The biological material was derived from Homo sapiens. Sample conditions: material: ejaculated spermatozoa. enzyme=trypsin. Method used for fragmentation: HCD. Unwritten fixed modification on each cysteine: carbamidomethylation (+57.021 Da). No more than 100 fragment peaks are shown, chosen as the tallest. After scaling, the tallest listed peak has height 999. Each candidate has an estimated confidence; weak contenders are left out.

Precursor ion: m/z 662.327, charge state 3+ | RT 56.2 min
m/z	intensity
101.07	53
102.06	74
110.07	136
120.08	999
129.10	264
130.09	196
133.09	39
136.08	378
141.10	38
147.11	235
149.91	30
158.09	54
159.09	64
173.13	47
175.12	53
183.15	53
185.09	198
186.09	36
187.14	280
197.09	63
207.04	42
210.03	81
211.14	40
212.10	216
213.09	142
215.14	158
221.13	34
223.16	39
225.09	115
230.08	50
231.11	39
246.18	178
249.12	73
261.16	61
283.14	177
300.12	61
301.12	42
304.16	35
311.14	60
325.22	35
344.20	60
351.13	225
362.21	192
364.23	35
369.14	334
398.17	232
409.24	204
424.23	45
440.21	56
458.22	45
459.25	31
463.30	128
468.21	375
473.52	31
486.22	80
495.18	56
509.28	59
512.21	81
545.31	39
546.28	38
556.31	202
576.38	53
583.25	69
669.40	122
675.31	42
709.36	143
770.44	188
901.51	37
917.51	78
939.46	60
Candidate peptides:
1. DPSSVPNADNAFTLFYVK (prob. 0.99)
Formula: C91H133N21O29 | Calculated mass: 1983.9578 Da | Bond coverage: 10 of 17 | Protein: Conserved oligomeric Golgi complex subunit 3 (COG3, Q96JB2) | Species: Homo sapiens | Observed mass: 1983.959 Da | Order not fixed by the main ion series: D1-P2, S4-V5, P6-A11
Peak annotations:
* 120.08 = imm F
* 129.10 = y1-H2O
* 130.09 = y1-NH3
* 136.08 = imm Y
* 147.11 = y1
* 158.09 = internal-NA-CO
* 185.09 = a2
* 186.09 = internal-NA
* 187.14 = internal-TL-CO
* 212.10 = internal-PN
* 213.09 = b2
* 215.14 = internal-TL
* 221.13 = internal-FT-CO
* 230.08 = internal-DN
* 231.11 = internal-FT-H2O
* 246.18 = y2
* 249.12 = internal-FT
* 261.16 = internal-LF
* 283.14 = internal-PNA
* 300.12 = b3
* 301.12 = internal-NAD
* 311.14 = internal-FY
* 344.20 = internal-FTL-H2O
* 362.21 = internal-FTL
* 369.14 = b4-H2O
* 398.17 = internal-PNAD
* 409.24 = y3
* 424.23 = internal-LFY
* 458.22 = a5
* 468.21 = b5-H2O
* 486.22 = b5
* 509.28 = internal-FTLF
* 512.21 = internal-PNADN
* 556.31 = y4
* 583.25 = internal-PNADNA
* 669.40 = y5
* 770.44 = y6
* 917.51 = y7